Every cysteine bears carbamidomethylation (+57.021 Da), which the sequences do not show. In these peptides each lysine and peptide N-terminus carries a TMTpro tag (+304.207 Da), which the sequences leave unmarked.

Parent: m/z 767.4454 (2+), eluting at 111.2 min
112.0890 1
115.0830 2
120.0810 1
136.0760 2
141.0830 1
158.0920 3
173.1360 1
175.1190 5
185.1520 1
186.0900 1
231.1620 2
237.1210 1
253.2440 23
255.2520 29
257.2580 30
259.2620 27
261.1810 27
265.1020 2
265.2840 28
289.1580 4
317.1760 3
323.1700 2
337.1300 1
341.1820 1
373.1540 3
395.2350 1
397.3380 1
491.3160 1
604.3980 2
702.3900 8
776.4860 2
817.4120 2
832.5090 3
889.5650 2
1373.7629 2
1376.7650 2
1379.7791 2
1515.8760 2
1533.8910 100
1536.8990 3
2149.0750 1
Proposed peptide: SVLLDAASGQLR - 0.90
Elemental formula: C60[13C]7H117N17[15N]2O21; Precursor mass error: -5.5 ppm; Explained intensity: 37%; Protein match: Phospholipase B-like (Plbd2, G3I6T1); Residues: 59-70; Taxon: Cricetulus griseus; Neutral mass: 1532.876 Da; Residues the ladder does not order: S1-V2, A6-L11
Assigned peaks:
y(1)	175.1190
y(7)	702.3900
y(8)	817.4120
b(2)	491.3160
b(3)	604.3980
b(5)	832.5090
y(1)-17	158.0920
parent	1533.8910

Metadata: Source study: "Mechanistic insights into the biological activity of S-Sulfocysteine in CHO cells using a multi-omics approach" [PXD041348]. Sampled organism(s): Cricetulus griseus. The peptides come from proteins digested with trypsin. MS used: timsTOF Pro.